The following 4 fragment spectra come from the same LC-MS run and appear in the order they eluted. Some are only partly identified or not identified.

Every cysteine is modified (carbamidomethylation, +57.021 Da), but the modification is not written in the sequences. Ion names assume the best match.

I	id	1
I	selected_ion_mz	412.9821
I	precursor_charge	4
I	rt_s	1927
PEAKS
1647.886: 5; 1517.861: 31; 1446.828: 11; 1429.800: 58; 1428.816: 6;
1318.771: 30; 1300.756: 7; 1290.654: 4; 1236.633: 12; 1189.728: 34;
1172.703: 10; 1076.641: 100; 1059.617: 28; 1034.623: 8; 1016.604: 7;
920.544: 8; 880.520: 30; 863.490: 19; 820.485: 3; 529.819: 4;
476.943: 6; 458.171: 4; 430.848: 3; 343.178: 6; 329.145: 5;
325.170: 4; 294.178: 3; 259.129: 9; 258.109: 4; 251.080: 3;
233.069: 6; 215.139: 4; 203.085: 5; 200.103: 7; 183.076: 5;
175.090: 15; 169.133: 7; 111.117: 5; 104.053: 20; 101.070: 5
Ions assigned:
y8: 880.520
y8^3: 294.178
y10 +PV: 1076.641
y11 +L: 1189.728
y12 +E: 1318.771
y13 +Q: 1446.828
y14 +A: 1517.861
b2 +MA: 203.085
y8-NH3: 863.490
y10-NH3: 1059.617
y11-NH3: 1172.703
y12-H2O: 1300.756
y13-H2O: 1428.816
y13-NH3: 1429.800
a2: 175.090
internal AQ: 200.103
internal QE: 258.109
internal AQE: 329.145
immonium Q: 101.070
immonium M: 104.053
Rank 1: MAQELPVPGRARAPR - highly likely, 90%
Monoisotopic mass: 1647.8991 Da
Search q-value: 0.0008
From protein: Receptor-type tyrosine-protein phosphatase-like N (Ptprn, Q60673)
Protein positions: 281-295

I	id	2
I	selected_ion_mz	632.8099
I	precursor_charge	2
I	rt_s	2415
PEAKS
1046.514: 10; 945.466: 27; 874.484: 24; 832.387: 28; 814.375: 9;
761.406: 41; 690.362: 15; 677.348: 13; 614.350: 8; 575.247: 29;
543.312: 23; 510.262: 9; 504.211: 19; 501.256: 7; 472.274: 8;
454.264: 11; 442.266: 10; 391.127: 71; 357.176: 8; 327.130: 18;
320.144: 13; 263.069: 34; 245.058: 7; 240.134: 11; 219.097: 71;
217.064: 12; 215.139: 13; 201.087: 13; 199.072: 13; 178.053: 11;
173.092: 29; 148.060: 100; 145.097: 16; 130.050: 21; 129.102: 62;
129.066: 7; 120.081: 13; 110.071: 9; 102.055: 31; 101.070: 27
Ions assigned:
y1 +E: 148.060
y2 +A: 219.097
y3 +T: 320.144
y6 +KEL: 690.362
y7 +A: 761.406
y8 +L: 874.484
b2 +M[Oxidation]D: 263.069
b3 +Q: 391.127
b4 +L: 504.211
b5 +A: 575.247
b7 +KE: 832.387
b8 +L: 945.466
b9 +T: 1046.514
y1-H2O: 130.050
y2-H2O: 201.087
b2-CH4SO: 199.072
b2-H2O: 245.058
b3-CH4SO: 327.130
b7-H2O: 814.375
internal TA-CO: 145.097
internal TA: 173.092
internal LT: 215.139
internal DQL: 357.176
internal LAKE: 442.266
internal KELT: 472.274
immonium Q: 101.070
immonium E: 102.055
Rank 1: M[Oxidation]DQLAKELTAE - almost certain, 99%
Monoisotopic mass: 1263.6017 Da
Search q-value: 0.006

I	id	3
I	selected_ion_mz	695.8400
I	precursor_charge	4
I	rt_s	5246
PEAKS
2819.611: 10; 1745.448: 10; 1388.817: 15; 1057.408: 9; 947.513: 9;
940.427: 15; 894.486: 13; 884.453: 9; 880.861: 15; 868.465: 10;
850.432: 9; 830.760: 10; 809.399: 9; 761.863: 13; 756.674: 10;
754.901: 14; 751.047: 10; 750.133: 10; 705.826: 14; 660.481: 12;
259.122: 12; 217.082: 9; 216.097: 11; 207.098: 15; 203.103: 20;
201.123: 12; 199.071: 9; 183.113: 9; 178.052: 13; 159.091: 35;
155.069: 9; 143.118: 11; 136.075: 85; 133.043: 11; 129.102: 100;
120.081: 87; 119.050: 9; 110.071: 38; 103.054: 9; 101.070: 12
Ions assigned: none
Rank 1: unknown

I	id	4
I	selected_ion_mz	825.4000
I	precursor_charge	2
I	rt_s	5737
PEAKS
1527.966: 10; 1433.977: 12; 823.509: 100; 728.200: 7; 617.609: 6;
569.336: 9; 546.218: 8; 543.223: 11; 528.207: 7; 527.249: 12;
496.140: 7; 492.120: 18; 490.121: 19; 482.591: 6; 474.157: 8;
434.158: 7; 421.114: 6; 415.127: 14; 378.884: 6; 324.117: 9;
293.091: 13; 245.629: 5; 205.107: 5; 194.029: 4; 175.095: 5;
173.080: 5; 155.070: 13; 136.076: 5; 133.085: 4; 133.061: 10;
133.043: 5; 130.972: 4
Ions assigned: none
Rank 1: no confident match

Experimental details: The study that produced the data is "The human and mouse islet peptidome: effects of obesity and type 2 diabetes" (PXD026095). Species in the dataset: Homo sapiens and Mus musculus. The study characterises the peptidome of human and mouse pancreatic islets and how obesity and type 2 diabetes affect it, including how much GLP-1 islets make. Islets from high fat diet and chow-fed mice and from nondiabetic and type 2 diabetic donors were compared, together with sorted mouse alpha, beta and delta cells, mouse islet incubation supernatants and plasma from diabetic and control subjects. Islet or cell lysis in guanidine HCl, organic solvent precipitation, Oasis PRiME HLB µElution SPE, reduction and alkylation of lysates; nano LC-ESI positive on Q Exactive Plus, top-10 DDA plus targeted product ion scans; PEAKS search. No protease was added before measurement.